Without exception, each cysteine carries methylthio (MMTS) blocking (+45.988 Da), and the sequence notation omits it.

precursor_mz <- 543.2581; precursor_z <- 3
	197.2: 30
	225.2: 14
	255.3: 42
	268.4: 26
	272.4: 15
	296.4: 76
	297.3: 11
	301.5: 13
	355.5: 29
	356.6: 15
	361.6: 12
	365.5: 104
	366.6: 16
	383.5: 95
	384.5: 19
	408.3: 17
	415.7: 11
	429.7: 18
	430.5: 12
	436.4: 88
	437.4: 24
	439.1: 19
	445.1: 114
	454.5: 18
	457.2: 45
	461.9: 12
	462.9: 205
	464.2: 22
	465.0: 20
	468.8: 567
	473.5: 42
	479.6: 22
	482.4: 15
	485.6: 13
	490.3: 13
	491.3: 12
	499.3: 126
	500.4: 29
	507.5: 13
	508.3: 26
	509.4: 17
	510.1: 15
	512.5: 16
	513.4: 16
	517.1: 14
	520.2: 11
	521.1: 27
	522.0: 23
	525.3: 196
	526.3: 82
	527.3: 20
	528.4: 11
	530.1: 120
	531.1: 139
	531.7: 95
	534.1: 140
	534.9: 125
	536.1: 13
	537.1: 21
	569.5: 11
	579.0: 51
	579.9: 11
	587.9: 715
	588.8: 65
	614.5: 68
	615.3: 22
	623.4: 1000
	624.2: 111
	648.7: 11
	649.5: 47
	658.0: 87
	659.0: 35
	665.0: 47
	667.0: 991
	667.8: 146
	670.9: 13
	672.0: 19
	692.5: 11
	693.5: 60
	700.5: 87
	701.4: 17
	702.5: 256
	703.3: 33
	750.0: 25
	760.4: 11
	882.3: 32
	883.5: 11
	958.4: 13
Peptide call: (-17.03)-QIASADNSHSGSGTGKK [0.99]
Molecular formula: C65H106N22O27; Calculated mass: 1626.7598 Da; Error: -4.5 ppm; Intensity explained: 55%; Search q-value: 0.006; Protein match: 28S ribosomal protein S36, mitochondrial (BEMITA_LOCUS10432, A0A9P0AHB2); Protein positions: 35-51; Observed mass: 1626.752 Da
Peak identities: y10^2 473.5 | y11^2 530.1 | y12^2 587.9 | y13^2 623.4 | y14^2 667.0 | y15^2 702.5 | y15^3 468.8 | y14-18^2 658.0 | a2 197.2 | y14^3 or b9-18^2 445.1

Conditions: Sample species: Bemisia tabaci. Recorded for this sample: material: whole adult insects; medium: cotton seedlings. Protease for the digest: trypsin. MS/MS acquired on LTQ Orbitrap Velos. Expect fragment mass errors of up to 0.5 m/z.